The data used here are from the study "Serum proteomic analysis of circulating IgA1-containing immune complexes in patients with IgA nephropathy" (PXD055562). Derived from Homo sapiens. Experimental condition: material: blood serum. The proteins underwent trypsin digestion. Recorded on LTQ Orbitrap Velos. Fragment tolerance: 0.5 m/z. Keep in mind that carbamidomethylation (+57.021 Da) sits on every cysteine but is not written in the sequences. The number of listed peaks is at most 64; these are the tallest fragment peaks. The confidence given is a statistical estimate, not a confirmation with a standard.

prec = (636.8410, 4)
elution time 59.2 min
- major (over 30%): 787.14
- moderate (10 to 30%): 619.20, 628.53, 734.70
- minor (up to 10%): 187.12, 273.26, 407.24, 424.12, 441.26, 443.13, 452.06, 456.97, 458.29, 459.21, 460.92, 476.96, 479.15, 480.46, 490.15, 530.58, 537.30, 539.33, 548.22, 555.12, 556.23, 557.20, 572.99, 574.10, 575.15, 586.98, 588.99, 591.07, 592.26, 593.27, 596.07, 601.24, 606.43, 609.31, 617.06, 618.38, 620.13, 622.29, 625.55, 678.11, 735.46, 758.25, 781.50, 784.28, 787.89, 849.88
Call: unidentified
Measured neutral mass: 2543.335 Da